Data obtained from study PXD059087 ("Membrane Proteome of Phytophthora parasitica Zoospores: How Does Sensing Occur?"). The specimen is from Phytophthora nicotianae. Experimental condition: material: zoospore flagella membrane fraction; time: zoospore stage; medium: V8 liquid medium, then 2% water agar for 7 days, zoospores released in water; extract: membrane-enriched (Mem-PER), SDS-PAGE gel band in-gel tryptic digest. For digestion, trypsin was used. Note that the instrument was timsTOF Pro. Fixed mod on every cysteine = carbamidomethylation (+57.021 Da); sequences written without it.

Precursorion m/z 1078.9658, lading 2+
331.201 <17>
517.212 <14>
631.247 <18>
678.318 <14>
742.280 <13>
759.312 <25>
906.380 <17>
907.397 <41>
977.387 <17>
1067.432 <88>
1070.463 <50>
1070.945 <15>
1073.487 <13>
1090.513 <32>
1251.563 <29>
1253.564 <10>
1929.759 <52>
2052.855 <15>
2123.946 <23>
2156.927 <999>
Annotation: 331.201 y3, 907.397 y7, 1067.432 y8, 1251.563 y10, 1929.759 y15, 631.247 b5, 759.312 b6, 906.380 b7, 1090.513 b9, 742.280 b6-NH3, 1073.487 b9-NH3, 1070.463 p-NH3 2+, 2156.927 p, 517.212 int LQCD
Proposed peptide: NLQCDQFAICETCWPSK, strong
Formula: C91H137N25O30S3
Calculated monoisotopic mass: 2155.9125 Da
Backbone bonds with an ion: 7 of 16
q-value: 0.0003
Neutral mass: 2155.917 Da